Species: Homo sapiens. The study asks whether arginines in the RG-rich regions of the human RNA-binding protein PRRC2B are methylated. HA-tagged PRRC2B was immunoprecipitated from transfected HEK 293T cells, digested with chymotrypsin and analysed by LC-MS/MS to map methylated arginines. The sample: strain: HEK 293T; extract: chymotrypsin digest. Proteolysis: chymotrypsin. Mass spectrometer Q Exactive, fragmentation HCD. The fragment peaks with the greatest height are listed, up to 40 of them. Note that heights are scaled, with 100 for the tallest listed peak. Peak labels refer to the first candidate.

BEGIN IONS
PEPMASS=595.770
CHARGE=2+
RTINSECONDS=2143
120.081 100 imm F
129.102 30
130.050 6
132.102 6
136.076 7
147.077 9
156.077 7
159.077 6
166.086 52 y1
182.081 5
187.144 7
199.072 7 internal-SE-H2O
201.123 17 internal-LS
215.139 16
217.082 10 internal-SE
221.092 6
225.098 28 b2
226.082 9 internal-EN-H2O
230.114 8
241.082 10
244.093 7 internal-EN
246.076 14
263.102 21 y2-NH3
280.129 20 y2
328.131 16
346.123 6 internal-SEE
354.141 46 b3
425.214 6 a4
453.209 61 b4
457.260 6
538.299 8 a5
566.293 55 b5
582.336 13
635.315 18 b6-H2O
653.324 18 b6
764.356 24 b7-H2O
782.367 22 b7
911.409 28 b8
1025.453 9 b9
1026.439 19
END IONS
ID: SHEVLSEENF [99%]
Calculated monoisotopic mass: 1189.5251 Da | Share of listed intensity explained: 75% | Bonds covered: 8 of 9 | Observed mass: 1189.525 Da | Stretches of unproven order: S1-H2